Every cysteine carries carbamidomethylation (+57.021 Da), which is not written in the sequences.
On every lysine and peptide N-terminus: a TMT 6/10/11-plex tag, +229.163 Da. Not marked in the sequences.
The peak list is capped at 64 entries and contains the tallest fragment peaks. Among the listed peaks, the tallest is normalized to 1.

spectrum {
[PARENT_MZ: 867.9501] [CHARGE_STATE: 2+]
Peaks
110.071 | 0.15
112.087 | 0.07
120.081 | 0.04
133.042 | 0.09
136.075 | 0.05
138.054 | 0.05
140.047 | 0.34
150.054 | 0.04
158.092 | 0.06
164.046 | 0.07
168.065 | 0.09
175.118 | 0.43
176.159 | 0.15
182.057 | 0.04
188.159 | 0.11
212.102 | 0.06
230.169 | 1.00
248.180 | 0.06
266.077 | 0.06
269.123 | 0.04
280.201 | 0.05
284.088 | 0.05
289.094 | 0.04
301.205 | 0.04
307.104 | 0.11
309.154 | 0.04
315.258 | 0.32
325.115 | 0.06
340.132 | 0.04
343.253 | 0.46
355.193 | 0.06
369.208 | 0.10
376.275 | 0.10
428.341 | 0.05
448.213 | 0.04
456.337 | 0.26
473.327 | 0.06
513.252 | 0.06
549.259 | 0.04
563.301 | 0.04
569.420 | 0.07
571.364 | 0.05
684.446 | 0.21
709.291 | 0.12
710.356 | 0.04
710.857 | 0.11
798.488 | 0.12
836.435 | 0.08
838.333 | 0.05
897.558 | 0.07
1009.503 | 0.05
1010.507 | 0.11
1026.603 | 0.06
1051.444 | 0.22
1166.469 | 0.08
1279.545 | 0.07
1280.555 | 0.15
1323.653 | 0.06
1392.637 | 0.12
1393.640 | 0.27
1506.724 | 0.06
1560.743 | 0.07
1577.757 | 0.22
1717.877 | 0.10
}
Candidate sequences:
1. ILLDNVECTGSER 99%
Mods: only the fixed ones; Elemental formula: C69[13C]4H124N19[15N]O26S; Theoretical neutral mass: 1733.8821 Da; Bond coverage: 10 of 12; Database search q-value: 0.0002
Peak labels:
175.12,y1
448.21,y4
549.26,y5
709.29,y6
838.33,y7
1051.44,y9
1166.47,y10
1279.55,y11
1392.64,y12
343.25,b1
456.34,b2
569.42,b3
684.45,b4
798.49,b5
897.56,b6
1026.60,b7
158.09,y1-NH3
315.26,a1
428.34,a2
112.09,imm(R-NH3)
133.04,imm(C(cam))
230.17,cleaved tag

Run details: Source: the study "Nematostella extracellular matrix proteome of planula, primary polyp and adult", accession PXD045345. The material is from Nematostella vectensis. The sample: material: decellularized mesoglea (extracellular matrix). Digested with trypsin. Instrument: Q Exactive.